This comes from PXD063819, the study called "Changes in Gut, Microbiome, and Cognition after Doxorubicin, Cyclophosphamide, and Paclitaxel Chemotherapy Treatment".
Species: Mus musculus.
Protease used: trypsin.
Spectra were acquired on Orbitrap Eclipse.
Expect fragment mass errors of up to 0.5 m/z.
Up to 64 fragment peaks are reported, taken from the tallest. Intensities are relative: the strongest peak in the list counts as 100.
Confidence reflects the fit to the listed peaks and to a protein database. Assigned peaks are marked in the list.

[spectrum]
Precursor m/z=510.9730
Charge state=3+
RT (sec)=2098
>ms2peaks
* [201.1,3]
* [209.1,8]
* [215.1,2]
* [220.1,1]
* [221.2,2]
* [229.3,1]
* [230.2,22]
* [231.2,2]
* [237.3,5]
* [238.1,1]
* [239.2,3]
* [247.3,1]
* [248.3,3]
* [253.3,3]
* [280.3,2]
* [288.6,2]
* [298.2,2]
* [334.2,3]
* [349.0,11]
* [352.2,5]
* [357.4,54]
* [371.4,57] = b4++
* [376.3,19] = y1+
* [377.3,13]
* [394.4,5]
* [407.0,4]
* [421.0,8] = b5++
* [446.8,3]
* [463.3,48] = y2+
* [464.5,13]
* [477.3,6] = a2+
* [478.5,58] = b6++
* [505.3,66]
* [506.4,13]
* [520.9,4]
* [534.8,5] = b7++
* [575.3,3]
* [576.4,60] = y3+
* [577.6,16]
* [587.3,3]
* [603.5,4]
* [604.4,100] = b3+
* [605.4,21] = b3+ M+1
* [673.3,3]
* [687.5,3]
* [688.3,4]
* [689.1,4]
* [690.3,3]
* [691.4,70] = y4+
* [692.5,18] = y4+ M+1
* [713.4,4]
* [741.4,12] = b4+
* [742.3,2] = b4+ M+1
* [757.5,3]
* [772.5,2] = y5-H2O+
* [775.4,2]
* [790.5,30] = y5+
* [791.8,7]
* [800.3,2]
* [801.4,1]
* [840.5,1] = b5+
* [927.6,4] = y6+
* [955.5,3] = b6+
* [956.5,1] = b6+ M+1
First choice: [TMT6plex]-FQVHVDISK[TMT6plex], almost certain
Modifications: a TMT 6/10/11-plex tag on the N-terminus and a TMT 6/10/11-plex tag on K9 | Formula: C65[13C]8H117N15[15N]2O18 | Monoisotopic mass: 1529.8972 Da | Error: +0.0 ppm | Share of listed intensity explained: 62% | From protein: N-myc-interactor (Nmi, O35309)